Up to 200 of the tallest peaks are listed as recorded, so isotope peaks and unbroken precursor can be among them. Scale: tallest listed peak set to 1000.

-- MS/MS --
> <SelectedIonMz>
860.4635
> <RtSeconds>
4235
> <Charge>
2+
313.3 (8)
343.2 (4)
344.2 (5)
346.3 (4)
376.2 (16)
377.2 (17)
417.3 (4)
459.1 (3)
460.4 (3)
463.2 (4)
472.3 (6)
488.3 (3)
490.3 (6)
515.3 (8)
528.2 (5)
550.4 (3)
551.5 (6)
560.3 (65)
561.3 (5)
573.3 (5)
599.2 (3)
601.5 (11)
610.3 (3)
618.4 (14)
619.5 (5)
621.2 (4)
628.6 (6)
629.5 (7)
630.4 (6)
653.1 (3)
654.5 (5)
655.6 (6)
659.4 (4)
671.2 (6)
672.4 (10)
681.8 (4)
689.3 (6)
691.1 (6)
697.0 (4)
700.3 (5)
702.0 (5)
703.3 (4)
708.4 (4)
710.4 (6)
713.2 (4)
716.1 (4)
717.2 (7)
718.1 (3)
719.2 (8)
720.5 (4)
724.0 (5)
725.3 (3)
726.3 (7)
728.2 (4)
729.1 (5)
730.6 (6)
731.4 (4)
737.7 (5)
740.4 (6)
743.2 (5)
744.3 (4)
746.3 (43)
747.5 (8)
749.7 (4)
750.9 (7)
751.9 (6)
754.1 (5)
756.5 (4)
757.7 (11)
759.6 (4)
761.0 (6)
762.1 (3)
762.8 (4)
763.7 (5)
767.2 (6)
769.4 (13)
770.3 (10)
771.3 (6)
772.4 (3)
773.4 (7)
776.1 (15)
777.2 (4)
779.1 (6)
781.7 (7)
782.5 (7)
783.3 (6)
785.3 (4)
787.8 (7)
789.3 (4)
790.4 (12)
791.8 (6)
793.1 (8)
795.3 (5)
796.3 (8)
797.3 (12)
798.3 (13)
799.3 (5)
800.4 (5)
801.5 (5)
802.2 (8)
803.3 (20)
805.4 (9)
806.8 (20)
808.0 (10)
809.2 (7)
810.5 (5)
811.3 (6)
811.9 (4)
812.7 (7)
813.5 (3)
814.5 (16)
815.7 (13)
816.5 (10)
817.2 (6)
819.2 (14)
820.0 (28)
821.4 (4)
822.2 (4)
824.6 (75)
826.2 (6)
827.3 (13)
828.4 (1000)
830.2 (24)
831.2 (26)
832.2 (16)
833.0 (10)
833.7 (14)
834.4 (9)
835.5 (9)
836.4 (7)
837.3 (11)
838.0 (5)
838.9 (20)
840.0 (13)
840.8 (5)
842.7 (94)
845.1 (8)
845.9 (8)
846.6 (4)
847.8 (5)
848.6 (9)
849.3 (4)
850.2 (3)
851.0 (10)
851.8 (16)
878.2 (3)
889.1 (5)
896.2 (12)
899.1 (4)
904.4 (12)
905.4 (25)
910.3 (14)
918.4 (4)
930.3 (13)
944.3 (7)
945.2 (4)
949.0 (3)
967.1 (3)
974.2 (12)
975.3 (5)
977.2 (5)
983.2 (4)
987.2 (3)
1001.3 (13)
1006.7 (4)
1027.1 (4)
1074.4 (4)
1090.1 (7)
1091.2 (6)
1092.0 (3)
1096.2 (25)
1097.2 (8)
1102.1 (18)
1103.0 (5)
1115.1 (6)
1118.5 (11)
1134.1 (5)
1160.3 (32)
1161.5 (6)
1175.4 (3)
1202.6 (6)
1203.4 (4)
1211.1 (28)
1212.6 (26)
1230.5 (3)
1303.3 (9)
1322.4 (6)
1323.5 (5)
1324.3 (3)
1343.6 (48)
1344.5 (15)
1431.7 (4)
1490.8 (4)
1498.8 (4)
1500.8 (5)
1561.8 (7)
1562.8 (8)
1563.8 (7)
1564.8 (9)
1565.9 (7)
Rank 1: [TMT6plex]-M[Oxidation]PMNAALGEPSK[TMT6plex]
Chance of being right: 98%
Theoretical neutral mass: 1718.9101 Da
Cleavages seen: 3 of 11
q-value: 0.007
Protein match: FRAS1-related extracellular matrix protein 2 (FREM2, Q5SZK8)
Location: 2104-2115
Organism: Homo sapiens
Residues whose order the peaks leave open: P2-L7, G8-E9, P10-K12
Ions assigned: 560.3 y3+, 561.3 y3+ M+1, 746.3 y5+, 747.5 y5+ M+1, 1343.6 y11+

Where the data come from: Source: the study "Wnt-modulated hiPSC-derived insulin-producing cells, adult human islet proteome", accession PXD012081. The sample analysed here came from Homo sapiens. Conditions of this sample: run type: fraction series; material: hiPSC-derived pancreatic endocrine cells and adult pancreatic islets (mixed in TMT pool); extract: basic pH reversed-phase peptide fraction. Proteins were digested with trypsin. Instrument: Orbitrap Fusion; fragmentation: CID. Low-resolution MS/MS; allow 0.5 m/z on fragment masses.